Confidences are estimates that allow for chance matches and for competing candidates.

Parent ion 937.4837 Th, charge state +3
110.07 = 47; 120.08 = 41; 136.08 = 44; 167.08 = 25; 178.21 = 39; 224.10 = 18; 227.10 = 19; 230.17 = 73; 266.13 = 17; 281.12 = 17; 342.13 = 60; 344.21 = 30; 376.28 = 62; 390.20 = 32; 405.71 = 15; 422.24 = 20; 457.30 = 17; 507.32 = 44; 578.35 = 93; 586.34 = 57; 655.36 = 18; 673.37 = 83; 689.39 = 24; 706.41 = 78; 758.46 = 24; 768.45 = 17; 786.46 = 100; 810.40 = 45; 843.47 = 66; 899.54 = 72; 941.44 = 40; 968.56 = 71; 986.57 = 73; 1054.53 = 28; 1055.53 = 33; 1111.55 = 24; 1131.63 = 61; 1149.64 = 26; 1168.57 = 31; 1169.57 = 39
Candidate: (tmt)-NLESLLSYPEDFAC(cam)VHQAMK(tmt)
Estimated confidence: 0.99
Modified residues: a TMT 6/10/11-plex tag on the N-terminus, carbamidomethylation on C14 and a TMT 6/10/11-plex tag on K20
Theoretical neutral mass: 2809.4185 Da
Error: +3.8 ppm
Share of listed intensity explained: 79%
Protein: Serpin domain-containing protein (SERPING1, A0ABI7Y7Z6)
Species: Felis catus
Neutral mass: 2809.429 Da
Ions assigned: y1 = 376.28; y2 = 507.32; y3 = 578.35; y4 = 706.41; y5 = 843.47; y5 2+ = 422.24; b1 = 344.21; b2 = 457.30; b3 = 586.34; b4 = 673.37; b5 = 786.46; b6 = 899.54; b7 = 986.57; b8 = 1149.64; y4-NH3 = 689.39; y18-H2O 2+ = 1168.57; b4-H2O = 655.36; b5-H2O = 768.45; b7-H2O = 968.56; b8-H2O = 1131.63; a5 = 758.46; internal-PE = 227.10; internal-HQ = 266.13; internal-PED = 342.13; immonium H = 110.07; immonium F = 120.08; immonium Y = 136.08; cleaved tag = 230.17

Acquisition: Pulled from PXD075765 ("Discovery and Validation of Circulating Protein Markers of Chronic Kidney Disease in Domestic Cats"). Sample from Felis catus. The proteins had been digested by trypsin. Which instrument? Orbitrap Fusion Lumos.